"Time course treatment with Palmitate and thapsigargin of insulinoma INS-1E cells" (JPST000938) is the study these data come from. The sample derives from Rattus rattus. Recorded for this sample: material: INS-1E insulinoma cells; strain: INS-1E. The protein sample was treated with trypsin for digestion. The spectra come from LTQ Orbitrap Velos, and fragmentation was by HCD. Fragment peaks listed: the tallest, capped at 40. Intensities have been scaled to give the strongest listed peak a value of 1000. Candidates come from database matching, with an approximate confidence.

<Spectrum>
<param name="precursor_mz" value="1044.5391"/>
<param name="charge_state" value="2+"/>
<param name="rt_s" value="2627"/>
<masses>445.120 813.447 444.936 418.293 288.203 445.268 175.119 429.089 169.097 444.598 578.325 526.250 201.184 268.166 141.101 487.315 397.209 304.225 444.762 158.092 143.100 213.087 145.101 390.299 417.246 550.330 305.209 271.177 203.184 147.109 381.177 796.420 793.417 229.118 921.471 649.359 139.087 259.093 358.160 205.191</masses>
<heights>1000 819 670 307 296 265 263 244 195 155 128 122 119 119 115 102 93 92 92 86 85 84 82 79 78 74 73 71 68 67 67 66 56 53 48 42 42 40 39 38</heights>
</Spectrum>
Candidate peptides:
1. (+304.21)-LC(+57.02)ASGAGAAPDPAVEEIR, probability 0.99
PTMs: an iTRAQ 8-plex tag on the N-terminus and carbamidomethylation on C2; Chemical formula: C81[13C]7H146N25[15N]O30S; Error: +0.6 ppm; Bond coverage: 9 of 17; Observed mass: 2087.064 Da; Order not fixed by the main ion series: S4-G5, A6-G7, A8-D11, P12-E15
Labelled peaks:
y1: 175.119
y2: 288.203
y3: 417.246
y7: 813.447
b1: 418.293
b2: 578.325
b3: 649.359
b5: 793.417
b7: 921.471
y1-17: 158.092
y2-17: 271.177
y7-17: 796.420
a1: 390.299
a2: 550.330
internal PAV: 268.166
internal VEE: 358.160
internal APDP: 381.177
internal PAVE: 397.209
internal PAVEE: 526.250
whole tag: 305.209